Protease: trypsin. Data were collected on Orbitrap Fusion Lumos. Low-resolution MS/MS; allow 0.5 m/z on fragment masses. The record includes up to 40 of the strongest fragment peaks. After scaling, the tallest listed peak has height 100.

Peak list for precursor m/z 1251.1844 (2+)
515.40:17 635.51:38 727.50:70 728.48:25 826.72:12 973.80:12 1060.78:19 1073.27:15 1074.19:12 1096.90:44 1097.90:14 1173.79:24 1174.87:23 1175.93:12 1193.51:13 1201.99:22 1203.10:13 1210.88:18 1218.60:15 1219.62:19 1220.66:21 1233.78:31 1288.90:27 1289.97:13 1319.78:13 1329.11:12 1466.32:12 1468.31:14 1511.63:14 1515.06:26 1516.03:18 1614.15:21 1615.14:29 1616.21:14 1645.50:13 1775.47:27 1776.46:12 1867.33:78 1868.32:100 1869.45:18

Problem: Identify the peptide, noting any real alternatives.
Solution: VPLPIDPGVVLLDLSFVPDEPNR (0.99)

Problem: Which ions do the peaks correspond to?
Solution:
- y4, 515.40
- y6, 727.50
- y7, 826.72
- y8, 973.80
- y9, 1060.78
- y10, 1173.79
- y11, 1288.90
- y13, 1515.06
- y14, 1614.15
- y17, 1867.33
- y20²⁺, 1096.90
- y22²⁺, 1201.99
- b6, 635.51
- b13, 1329.11
- b17, 1775.47
- y6+i, 728.48
- y10+i, 1174.87
- y11+i, 1289.97
- y13+i, 1516.03
- b17+i, 1776.46
- y17+i, 1868.32

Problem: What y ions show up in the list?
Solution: y4, y6, y7, y8, y9, y10, y11, y13, y14, y17, y20 and y22.

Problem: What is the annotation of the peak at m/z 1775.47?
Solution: The ion b17 gives the peak at m/z 1775.47; it corresponds to the first 17 residues (VPLPIDPGVVLLDLSFV), charge 1+.

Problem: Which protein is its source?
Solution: Photosystem II stability/assembly factor (SELMODRAFT_228809, D8SFG9), residues 87 to 109 (shared; other genes: 1).

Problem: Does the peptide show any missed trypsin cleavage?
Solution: Missed sites: 0.